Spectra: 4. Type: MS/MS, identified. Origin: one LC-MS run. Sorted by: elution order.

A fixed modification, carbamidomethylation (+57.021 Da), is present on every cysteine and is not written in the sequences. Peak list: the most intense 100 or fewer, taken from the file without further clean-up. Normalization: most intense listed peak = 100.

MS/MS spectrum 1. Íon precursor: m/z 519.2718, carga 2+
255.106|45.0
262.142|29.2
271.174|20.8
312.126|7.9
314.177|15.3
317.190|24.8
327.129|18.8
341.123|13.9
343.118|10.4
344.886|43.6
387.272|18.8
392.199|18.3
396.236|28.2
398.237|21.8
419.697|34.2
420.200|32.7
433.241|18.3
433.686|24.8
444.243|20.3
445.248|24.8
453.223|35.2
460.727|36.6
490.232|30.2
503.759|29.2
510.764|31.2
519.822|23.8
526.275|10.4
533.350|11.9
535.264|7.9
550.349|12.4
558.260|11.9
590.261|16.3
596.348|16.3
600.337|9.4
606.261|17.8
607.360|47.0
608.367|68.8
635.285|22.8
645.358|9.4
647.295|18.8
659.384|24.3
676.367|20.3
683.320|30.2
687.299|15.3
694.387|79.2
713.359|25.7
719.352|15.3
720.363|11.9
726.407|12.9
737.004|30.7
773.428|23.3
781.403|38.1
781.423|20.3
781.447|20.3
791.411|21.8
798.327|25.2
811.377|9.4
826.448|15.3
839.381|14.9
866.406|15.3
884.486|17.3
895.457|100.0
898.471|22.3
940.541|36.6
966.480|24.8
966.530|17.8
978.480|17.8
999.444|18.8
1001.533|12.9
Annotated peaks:
| m/z | ion |
|---|---|
| 271.174 | y2-17 |
| 327.129 | b4-17 |
| 387.272 | y3 |
| 510.764 | precursor-17^2+ |
| 607.360 | y5 |
| 676.367 | y6-18 |
| 694.387 | y6 |
| 781.423 | y7 |
| 895.457 | y8 |
Top candidate: AANSSGYVLR
Reliability: 99%
Other possibilities: -

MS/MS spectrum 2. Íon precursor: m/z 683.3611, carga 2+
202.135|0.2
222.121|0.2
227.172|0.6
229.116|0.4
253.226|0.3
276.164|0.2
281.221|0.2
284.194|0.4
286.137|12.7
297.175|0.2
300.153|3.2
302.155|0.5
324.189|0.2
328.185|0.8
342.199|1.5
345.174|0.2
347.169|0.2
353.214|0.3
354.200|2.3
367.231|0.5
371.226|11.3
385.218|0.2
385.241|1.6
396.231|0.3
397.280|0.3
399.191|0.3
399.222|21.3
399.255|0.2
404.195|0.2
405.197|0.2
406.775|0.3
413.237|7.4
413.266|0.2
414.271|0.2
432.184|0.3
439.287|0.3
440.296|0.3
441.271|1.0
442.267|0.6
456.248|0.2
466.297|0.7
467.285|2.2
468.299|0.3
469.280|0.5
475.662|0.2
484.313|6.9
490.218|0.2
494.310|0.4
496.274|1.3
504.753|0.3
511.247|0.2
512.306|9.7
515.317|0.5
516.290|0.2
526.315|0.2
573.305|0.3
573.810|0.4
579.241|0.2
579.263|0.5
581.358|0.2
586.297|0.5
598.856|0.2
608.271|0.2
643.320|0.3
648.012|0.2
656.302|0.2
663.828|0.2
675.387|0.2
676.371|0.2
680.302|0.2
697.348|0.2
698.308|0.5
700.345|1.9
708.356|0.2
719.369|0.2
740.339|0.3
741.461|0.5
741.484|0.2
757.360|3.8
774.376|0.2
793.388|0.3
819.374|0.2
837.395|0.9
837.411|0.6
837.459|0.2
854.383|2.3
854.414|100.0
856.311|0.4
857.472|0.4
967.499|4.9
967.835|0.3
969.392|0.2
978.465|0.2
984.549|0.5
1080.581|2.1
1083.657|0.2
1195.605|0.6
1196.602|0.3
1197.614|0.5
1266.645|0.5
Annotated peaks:
| m/z | ion |
|---|---|
| 229.116 | internal DL |
| 276.164 | y2 |
| 286.137 | b3 |
| 300.153 | internal ADL |
| 342.199 | internal DLI |
| 371.226 | a4 |
| 399.222 | b4 |
| 413.237 | internal ADLI |
| 432.184 | internal PGGGY |
| 484.313 | a5 |
| 512.306 | b5 |
| 586.297 | y4 |
| 643.320 | y5 |
| 700.345 | y6 |
| 740.339 | y7-17 |
| 757.360 | y7 |
| 837.395 | y8-17 |
| 854.414 | y8 |
| 967.499 | y9 |
| 1080.581 | y10 |
| 1195.605 | y11 |
| 1196.602 | y11 M+1 |
| 1266.645 | y12 |
Top candidate: VADLIPGGGYFTR
Reliability: 90%
Other possibilities: -
Likely co-fragmented peptide: ASLLGFEQDLNR/2 at m/z 681.85, with b4 385.241, b5 442.267, y6 774.376, y8 978.465

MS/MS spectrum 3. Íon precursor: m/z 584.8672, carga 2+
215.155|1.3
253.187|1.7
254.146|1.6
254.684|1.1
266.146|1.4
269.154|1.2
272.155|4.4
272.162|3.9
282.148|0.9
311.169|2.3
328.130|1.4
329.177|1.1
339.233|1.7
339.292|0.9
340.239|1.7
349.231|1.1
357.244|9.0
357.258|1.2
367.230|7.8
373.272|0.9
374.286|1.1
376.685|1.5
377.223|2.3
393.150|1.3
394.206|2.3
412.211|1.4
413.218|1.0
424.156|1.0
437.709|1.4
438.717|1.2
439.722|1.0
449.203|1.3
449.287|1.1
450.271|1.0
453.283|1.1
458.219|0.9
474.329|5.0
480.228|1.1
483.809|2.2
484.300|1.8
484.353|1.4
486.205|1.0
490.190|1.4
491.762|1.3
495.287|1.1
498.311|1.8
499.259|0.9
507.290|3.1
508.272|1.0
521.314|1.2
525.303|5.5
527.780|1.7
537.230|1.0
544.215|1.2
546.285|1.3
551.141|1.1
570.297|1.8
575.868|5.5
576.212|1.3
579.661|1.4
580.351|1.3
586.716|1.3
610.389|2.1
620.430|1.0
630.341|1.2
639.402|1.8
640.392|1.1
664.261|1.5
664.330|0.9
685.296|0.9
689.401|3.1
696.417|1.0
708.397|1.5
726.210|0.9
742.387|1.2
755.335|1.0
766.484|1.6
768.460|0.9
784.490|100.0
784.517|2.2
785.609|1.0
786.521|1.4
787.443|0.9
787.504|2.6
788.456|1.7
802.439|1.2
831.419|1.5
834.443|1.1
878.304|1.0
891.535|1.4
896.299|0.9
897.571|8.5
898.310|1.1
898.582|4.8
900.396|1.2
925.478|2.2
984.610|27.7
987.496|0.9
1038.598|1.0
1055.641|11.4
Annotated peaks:
| m/z | ion |
|---|---|
| 254.146 | b3-18 |
| 272.162 | b3 |
| 311.169 | internal PNV |
| 367.230 | b4-18 |
| 373.272 | y3 |
| 449.287 | y8^2+ |
| 474.329 | y4 |
| 483.809 | y9-18^2+ |
| 484.300 | y9-17^2+ |
| 525.303 | internal PNVTI |
| 575.868 | precursor-18^2+ |
| 766.484 | y7-18 |
| 784.490 | y7 |
| 891.535 | b9-18 |
| 897.571 | y8 |
| 898.582 | y8 M+1 |
| 984.610 | y9 |
| 1038.598 | y10-17 |
| 1055.641 | y10 |
Top candidate: LASLPNVTIIK
Reliability: 99%
Other possibilities: -

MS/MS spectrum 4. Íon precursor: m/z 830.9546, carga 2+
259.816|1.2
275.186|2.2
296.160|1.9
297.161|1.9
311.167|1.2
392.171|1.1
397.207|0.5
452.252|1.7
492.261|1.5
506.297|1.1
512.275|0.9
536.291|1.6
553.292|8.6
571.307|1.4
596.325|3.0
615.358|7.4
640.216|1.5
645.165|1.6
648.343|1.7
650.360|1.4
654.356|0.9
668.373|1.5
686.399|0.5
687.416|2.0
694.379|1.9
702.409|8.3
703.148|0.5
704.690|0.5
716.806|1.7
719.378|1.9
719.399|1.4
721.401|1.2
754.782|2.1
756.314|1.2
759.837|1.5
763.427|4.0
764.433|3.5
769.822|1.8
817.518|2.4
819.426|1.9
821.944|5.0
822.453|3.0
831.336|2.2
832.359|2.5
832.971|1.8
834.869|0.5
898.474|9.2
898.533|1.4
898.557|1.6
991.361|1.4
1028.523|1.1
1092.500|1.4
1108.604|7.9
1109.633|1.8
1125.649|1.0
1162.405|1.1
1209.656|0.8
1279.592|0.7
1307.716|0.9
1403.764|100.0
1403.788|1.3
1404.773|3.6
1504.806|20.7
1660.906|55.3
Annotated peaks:
| m/z | ion |
|---|---|
| 296.160 | internal TPP |
| 397.207 | internal TPPT |
| 452.252 | b5 |
| 506.297 | internal PPTPL |
| 553.292 | b6 |
| 596.325 | y11-18^2+ |
| 615.358 | y5 |
| 650.360 | b7 |
| 686.399 | y6 |
| 763.427 | b8 |
| 764.433 | b8 M+1 |
| 821.944 | precursor-18^2+ |
| 898.474 | y8 |
| 1028.523 | b11-18 |
| 1108.604 | y10 |
| 1209.656 | y11 |
| 1403.764 | y13 |
| 1404.773 | y13 M+1 |
| 1504.806 | y14 |
| 1660.906 | precursor |
Top candidate: GVTPPTPLPDAPPFVR
Reliability: 90%
Other possibilities: -

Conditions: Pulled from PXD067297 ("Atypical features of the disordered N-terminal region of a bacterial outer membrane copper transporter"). Derived from Caulobacter vibrioides NA1000. Conditions of this sample: strain: NA1000; medium: PYE. Protease for the digest: trypsin. The data come from timsTOF Pro.